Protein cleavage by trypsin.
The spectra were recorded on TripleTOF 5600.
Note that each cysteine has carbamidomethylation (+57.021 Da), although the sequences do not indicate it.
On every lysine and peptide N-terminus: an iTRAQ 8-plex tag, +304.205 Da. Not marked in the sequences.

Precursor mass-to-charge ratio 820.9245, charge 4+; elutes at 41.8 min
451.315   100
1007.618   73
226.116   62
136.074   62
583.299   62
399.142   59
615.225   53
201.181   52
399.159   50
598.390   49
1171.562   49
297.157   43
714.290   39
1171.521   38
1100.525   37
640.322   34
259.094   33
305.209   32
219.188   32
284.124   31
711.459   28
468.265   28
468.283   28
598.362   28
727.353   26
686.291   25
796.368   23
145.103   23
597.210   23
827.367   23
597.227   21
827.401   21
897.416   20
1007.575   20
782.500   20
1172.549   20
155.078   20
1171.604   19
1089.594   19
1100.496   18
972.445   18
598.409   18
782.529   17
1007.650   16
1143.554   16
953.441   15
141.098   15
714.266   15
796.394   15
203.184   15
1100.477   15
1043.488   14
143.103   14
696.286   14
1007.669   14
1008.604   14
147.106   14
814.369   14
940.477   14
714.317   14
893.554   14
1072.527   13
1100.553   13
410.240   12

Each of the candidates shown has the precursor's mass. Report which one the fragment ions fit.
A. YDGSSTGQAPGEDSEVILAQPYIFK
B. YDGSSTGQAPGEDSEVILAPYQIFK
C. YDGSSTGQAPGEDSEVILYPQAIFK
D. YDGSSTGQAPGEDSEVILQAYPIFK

Candidate C, YDGSSTGQAPGEDSEVILYPQAIFK.

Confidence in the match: 0.99
Ions assigned: imm. Y at 136.074, APG internal at 226.116, PGE internal at 284.124, QAP internal at 297.157, cleaved tag at 305.209, PQAI internal at 410.240, y(1) at 451.315, b(1) at 468.283, b(2) at 583.299, y(2) at 598.390, PGEDSE internal at 615.225, b(3) at 640.322, y(3) at 711.459, b(4) at 727.353, y(4) at 782.500, b(5)-H2O at 796.368, y(5)-NH3 at 893.554, b(6)-H2O at 897.416, b(7) at 972.445, y(6) at 1007.618, b(8) at 1100.525, a(9) at 1143.554, b(9) at 1171.562